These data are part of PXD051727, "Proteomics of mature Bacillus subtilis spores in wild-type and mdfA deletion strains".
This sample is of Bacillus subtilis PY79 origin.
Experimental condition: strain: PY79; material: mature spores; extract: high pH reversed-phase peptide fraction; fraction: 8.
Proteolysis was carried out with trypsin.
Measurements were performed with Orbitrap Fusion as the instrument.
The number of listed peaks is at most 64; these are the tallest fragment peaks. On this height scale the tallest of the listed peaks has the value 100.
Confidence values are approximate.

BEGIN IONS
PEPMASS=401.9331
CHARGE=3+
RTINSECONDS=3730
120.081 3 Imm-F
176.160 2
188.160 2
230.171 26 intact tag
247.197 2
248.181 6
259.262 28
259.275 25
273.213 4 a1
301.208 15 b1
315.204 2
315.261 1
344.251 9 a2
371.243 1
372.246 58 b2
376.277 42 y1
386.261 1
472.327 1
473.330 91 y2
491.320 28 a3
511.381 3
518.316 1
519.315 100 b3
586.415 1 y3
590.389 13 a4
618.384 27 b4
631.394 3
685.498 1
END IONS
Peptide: (+229.16)-AAFVLPK(+229.16) (0.99)
Elemental formula: C53[13C]8H100N10[15N]2O12
Calculated mass: 1202.7793 Da
Error: -1.5 ppm
Matched intensity: 84%
Bonds covered: 6 of 6
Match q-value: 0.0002